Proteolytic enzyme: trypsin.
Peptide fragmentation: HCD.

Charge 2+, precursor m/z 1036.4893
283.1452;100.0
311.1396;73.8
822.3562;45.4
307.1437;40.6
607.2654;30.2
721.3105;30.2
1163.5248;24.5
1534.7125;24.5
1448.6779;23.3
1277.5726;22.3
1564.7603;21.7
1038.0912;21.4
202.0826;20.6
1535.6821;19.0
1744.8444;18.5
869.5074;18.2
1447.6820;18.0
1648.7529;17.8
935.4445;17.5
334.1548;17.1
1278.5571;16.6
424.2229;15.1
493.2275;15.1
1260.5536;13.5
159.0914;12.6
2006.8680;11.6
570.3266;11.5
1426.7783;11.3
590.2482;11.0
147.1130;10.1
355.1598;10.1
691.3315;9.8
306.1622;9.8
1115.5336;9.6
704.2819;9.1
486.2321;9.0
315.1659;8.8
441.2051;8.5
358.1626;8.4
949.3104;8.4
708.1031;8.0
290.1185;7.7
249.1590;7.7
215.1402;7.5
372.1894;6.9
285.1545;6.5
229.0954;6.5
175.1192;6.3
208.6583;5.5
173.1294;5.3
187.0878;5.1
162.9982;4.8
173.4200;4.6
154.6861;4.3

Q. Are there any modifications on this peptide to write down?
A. Yes, list carbamidomethylation on C16.

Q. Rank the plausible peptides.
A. FYLNSGLNNNLTNNWC(cam)K [0.99]

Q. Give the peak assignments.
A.
147.1130 → y1+
159.0914 → immonium W
202.0826 → int(NS)
215.1402 → int(LT)
229.0954 → int(NN)
283.1452 → a2+
285.1545 → int(GLN)
290.1185 → y2-NH3+
307.1437 → y2+
311.1396 → b2+
315.1659 → int(LNS)
372.1894 → int(LNSG)
424.2229 → b3+
493.2275 → y3+
590.2482 → y4-NH3+
607.2654 → y4+
704.2819 → y5-NH3+
721.3105 → y5+
822.3562 → y6+
935.4445 → y7+
1163.5248 → y9+
1260.5536 → y10-NH3+
1277.5726 → y10+
1447.6820 → y12+
1448.6779 → b13-NH3+
1534.7125 → y13+
1648.7529 → y14+

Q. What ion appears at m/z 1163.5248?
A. m/z 1163.5248 is y9+: the last 9 residues (NNLTNNWCK), charge 1+.

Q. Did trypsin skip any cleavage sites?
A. None.